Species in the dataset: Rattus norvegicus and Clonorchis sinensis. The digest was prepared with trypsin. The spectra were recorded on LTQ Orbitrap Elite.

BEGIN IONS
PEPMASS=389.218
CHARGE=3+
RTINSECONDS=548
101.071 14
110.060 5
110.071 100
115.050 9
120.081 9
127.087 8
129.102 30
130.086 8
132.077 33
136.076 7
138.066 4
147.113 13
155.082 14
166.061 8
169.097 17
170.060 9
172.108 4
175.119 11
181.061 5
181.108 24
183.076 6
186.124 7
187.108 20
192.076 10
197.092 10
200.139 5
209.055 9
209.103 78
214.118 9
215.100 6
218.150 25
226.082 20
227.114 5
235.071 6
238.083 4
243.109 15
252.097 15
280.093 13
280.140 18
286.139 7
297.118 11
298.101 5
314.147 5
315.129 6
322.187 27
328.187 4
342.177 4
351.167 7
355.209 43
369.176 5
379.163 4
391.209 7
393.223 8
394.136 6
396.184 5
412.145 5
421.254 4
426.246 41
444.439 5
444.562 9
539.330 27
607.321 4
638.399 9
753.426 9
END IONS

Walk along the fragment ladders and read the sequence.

Precursor m/z 389.218, charge 3+, neutral mass 1164.632 Da.

y fragments, read from the C-terminus, starting with one water and one proton (19.018):
y1 147.113: +128.095 = K
y2 218.150: +71.037 = A
y3 355.209: +137.059 = H
y4 426.246: +71.037 = A
y5 539.330: +113.084 = L/I
y6 638.399: +99.069 = V
y7 753.426: +115.027 = D
From the last y ion up to MH+: 412.21 = residues not identified by this step

b ions: N-terminus first, starting mass one proton (1.007):
b2 214.118: +213.111 = a mass that would fit G + R, or N + V
b3 342.177: +128.059 = Q

The complement of y 753.426 lies 71.04 from b 342.177: A

So far the sequence reads [gap 213.111]QADVLAHAK, with masses in place of the unread parts. L is written for L/I.

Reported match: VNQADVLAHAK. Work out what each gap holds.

The gap of 213.111 is VN, calculated 213.111.
Whole peptide: calculated 1164.625 Da, measured 1164.632.

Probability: 99%
Peaks accounted for: {"147.113": "y1", "218.150": "y2", "355.209": "y3", "426.246": "y4", "539.330": "y5", "638.399": "y6", "753.426": "y7", "214.118": "b2", "342.177": "b3", "129.102": "y1-H2O", "130.086": "y1-NH3", "200.139": "y2-H2O", "197.092": "b2-NH3", "396.184": "b4-NH3", "186.124": "a2", "280.140": "internal-AHA", "286.139": "internal-ADV", "314.147": "internal-NQA", "315.129": "internal-QAD", "322.187": "internal-LAH", "328.187": "internal-DVL", "393.223": "internal-LAHA", "421.254": "internal-VLAH", "101.071": "imm(Q)", "110.071": "imm(H)"}